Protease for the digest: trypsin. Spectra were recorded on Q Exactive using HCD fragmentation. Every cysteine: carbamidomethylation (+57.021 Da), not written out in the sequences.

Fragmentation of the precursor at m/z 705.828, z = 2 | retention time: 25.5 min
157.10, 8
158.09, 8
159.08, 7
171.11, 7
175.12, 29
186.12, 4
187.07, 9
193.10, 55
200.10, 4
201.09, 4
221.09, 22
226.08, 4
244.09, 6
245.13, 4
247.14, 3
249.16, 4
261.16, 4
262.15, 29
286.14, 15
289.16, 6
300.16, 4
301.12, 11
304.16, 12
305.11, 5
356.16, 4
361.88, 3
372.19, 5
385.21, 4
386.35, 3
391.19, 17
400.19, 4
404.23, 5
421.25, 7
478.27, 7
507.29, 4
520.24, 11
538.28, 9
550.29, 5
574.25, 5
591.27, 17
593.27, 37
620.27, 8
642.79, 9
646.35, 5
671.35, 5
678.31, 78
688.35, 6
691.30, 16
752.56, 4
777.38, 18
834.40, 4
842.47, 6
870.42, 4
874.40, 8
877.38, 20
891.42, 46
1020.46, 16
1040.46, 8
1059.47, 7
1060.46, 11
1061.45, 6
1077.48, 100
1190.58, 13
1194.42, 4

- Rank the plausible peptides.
  GYIGENVSAEESR
Assignment confidence: 99%
Other contenders: nothing close

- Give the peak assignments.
  158.09: y1-NH3
159.08: internal SA
171.11: internal IG
175.12: y1
187.07: internal GE
193.10: a2
201.09: internal AE
221.09: b2
226.08: internal EN-H2O
244.09: internal EN
245.13: y2-NH3
262.15: y2
300.16: internal IGE
301.12: internal GEN
372.19: internal NVSA
391.19: b4
520.24: b5
574.25: y5-NH3
591.27: y5
678.31: y6
777.38: y7
874.40: b9-NH3
891.42: b9
1020.46: b10
1059.47: y10-H2O
1060.46: y10-NH3
1077.48: y10
1190.58: y11

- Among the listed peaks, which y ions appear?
  y1, y2, y5, y6, y7, y10 and y11.

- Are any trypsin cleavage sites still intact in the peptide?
  There are none.